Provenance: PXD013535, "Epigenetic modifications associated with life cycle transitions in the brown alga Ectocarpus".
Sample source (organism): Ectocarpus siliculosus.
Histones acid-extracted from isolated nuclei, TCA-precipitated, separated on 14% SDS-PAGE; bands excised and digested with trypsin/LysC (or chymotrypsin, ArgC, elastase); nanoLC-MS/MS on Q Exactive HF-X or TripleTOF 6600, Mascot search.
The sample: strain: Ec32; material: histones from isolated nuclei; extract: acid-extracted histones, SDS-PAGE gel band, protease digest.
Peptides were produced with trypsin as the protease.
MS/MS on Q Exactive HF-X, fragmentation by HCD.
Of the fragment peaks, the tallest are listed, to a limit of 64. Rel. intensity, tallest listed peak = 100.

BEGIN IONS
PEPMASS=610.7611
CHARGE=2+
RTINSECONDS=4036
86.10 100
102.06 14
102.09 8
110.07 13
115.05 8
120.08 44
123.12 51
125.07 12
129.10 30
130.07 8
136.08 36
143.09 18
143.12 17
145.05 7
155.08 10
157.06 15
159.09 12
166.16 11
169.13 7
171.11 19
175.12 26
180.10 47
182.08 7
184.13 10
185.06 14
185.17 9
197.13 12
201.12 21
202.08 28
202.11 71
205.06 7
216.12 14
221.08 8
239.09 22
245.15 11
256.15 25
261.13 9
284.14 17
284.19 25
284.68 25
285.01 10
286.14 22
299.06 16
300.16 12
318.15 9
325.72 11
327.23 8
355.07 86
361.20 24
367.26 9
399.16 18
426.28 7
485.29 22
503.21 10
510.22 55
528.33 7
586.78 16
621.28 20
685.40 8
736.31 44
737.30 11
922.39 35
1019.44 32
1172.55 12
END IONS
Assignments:
175.12: y(1)
361.20: y(2)
621.28: y(4)
736.31: y(5)
922.39: y(6)
1019.44: y(7)
510.22: y(7)++
202.08: b(2)
185.06: b(2)-NH3
102.06: Imm-E
159.09: Imm-W
First choice: SNPWDMEWR (99%)
Calculated mass: 1219.5080 Da
Precursor error: -0.3 ppm
Intensity explained: 22%
Organism: Ectocarpus siliculosus
Neutral mass: 1219.508 Da
Order not fixed by the main ion series: S1-N2, M6-E7